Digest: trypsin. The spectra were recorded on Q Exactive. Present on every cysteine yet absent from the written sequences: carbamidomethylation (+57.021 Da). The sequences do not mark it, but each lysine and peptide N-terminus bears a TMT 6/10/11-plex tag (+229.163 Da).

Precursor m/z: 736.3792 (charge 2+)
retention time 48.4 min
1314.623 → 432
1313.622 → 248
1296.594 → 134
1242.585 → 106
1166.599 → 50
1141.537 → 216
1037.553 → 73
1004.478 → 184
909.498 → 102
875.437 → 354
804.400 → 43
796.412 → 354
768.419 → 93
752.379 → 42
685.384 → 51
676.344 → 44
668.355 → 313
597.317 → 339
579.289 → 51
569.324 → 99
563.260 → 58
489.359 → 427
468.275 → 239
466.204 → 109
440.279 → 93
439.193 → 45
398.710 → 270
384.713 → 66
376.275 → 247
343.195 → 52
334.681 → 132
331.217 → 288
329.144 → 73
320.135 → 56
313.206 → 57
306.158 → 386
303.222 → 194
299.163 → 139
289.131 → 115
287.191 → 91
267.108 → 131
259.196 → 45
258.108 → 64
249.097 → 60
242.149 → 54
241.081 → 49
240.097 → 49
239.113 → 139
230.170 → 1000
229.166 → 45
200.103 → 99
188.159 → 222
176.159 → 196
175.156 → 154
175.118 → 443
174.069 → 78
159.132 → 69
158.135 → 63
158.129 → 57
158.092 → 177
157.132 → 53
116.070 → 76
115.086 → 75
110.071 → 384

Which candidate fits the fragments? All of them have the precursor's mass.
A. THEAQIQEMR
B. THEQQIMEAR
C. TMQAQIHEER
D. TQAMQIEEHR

Answer: A
Matched fragment ions of the b and y series: 17 for A, 7 for B, 3 for C and 3 for D.

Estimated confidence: very high
Assignments:
110.07: H immonium
158.09: y1-NH3
175.12: y1
200.10: internal AQ
230.17: intact tag
239.11: internal HE-CO
240.10: internal QE-H2O
242.15: internal QI
249.10: internal HE-H2O
258.11: internal QE
267.11: internal HE
289.13: y2-NH3
303.22: a1
306.16: y2
329.14: internal EAQ
331.22: b1
398.71: b5²⁺
440.28: a2
466.20: internal HEAQ
468.28: b2
563.26: y4
569.32: a3
597.32: b3
668.36: b4
676.34: y5
768.42: a5
796.41: b5
804.40: y6
875.44: y7
909.50: b6
1004.48: y8
1037.55: b7
1141.54: y9
1166.60: b8